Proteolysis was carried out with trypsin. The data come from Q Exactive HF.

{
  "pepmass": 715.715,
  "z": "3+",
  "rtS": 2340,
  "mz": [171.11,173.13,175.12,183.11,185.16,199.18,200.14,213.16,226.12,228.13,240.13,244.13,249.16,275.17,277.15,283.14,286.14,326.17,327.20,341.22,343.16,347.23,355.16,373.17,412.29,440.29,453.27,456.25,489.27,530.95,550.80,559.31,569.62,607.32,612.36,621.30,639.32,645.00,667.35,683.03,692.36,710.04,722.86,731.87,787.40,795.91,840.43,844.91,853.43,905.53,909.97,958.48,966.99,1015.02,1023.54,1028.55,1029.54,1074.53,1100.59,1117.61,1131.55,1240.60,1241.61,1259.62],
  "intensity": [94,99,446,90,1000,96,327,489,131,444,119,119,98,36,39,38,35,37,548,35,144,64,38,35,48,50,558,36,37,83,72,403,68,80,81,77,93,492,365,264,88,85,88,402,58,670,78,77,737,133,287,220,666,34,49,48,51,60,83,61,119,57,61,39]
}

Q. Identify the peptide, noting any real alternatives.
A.
1. VINLDKESEPDIYNAIRR (0.99)

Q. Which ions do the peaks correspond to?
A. 175.12 (y1); 185.16 (a2); 200.14 (internal IN-CO); 213.16 (b2); 228.13 (internal IN); 244.13 (internal DK); 249.16 (internal IY-CO); 277.15 (internal IY); 326.17 (internal PDI); 327.20 (b3); 341.22 (internal INL); 343.16 (internal NLD); 355.16 (internal DKE-H2O); 373.17 (internal DKE); 412.29 (a4); 440.29 (b4); 453.27 (y7++); 456.25 (internal INLD); 550.80 (y9-NH3++); 559.31 (y9++); 612.36 (y5-NH3); 645.00 (y16+++); 667.35 (y11++); 710.04 (prec-NH3+++); 722.86 (y12-H2O++); 731.87 (y12++); 787.40 (y13-NH3++); 795.91 (y13++); 844.91 (y14-NH3++); 853.43 (y14++); 905.53 (y7); 909.97 (y15++); 958.48 (y16-NH3++); 966.99 (y16++); 1015.02 (y17-NH3++); 1023.54 (y17++); 1100.59 (y9-NH3); 1117.61 (y9); 1240.60 (b11); 1241.61 (b11 isotope)